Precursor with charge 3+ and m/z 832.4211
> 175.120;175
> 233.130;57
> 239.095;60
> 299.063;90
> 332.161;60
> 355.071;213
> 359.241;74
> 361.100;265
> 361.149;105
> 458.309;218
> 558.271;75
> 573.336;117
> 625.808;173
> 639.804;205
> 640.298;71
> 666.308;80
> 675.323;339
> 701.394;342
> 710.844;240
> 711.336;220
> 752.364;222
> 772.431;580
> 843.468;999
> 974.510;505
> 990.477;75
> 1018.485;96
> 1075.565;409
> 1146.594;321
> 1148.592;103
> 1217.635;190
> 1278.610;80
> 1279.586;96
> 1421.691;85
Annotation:
y8+ 843.47
y7+ 772.43
y9+ 974.51
y10+ 1075.57
y6+ 701.39
b12++ 675.32
y11+ 1146.59
b13++ 710.84
b14-H2O++ 752.36
y4+ 458.31
b11++ 639.80
y12+ 1217.64
y1+ 175.12
y5+ 573.34
b9+ 1018.49
b11+ 1278.61
b10++ 558.27
y3+ 359.24
PYA internal 332.16
Peptide: VKTDRDESSPYAATMAAQDVALR (very high, 99%)
Molecular formula: C104H171N31O38S
Theoretical neutral mass: 2494.2122 Da
Bonds covered: 13 of 22
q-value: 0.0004
From protein: Small ribosomal subunit protein uS11 (rps14, Q54EG3)
Residues: 63-85
Taxon: Dictyostelium discoideum
Measured neutral mass: 2494.241 Da
Order taken from the database: V1-S9, A21-L22

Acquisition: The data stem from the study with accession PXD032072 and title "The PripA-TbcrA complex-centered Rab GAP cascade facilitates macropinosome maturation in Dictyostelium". The biological material was derived from Dictyostelium discoideum. The peptides result from digestion with trypsin. Fragmentation by HCD; spectra measured on Q Exactive.